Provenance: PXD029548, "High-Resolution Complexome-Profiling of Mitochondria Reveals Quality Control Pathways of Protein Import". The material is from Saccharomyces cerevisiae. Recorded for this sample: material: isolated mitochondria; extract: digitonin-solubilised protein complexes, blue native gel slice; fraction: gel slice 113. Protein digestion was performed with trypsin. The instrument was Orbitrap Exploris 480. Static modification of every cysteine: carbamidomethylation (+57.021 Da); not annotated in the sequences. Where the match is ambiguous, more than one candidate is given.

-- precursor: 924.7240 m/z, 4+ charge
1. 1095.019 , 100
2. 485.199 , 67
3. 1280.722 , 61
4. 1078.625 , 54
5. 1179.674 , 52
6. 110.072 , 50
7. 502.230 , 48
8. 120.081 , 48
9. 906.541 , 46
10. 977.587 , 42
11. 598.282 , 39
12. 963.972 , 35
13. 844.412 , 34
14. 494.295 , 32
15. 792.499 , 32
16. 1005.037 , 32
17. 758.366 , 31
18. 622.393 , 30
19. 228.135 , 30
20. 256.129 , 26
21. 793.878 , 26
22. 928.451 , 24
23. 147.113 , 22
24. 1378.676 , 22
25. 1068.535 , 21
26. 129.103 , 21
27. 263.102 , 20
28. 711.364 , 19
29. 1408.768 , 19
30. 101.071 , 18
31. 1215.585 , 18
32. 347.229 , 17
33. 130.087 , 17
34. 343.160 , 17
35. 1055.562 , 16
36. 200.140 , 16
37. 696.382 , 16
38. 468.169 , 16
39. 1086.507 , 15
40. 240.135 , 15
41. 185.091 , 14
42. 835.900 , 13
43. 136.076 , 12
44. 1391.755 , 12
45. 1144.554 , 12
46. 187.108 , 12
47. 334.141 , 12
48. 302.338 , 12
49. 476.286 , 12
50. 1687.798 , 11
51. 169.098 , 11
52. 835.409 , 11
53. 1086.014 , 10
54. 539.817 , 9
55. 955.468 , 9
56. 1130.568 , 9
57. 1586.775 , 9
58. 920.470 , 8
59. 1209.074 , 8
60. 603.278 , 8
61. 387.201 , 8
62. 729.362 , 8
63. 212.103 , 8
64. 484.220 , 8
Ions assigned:
  147.113 y1+ +K
  347.229 y3+ +SL
  494.295 y4+ +F
  622.393 y5+ +K
  792.499 y7+ +GI
  906.541 y8+ +N
  977.587 y9+ +A
  1078.625 y10+ +T
  539.817 y10++
  1179.674 y11+ +T
  1280.722 y12+ +T
  1408.768 y13+ +Q
  1005.037 y19++
  1055.562 y20++ +T
  256.129 b2+ +[Formyl]-NI
  485.199 b4+ +ND
  598.282 b5+ +L
  711.364 b6+ +L
  1068.535 b9+ +NKD
  1378.676 b11+ +FY
  758.366 b12++ +H
  1586.775 b13+ +A
  793.878 b13++
  1687.798 b14+ +T
  844.412 b14++
  928.451 b16++ +PA
  963.972 b17++ +A
  1095.019 b19++ +FD
  1144.554 b20++ +V
  129.103 y1-H2O+
  130.087 y1-NH3+
  476.286 y4-H2O+
  1391.755 y13-NH3+
  696.382 y13-NH3++
  468.169 b4-NH3+
  835.409 b14-H2O++
  835.900 b14-NH3++
  955.468 b17-NH3++
  1086.014 b19-H2O++
  1086.507 b19-NH3++
  228.135 a2+
  920.470 parent-NH3++++
  169.098 int PA
  240.135 int PAA
  263.102 int DF
  334.141 int AFD
  343.160 int IND
  387.201 int PAAF
  502.230 int PAAFD
  101.071 imm Q
  110.072 imm H
  120.081 imm F
  136.076 imm Y
Leading candidate: [Formyl]-NINDLLNKDFYHATPAAFDVQTTTANGIKFSLK
Match probability: 0.80
Measured neutral mass: 3694.867 Da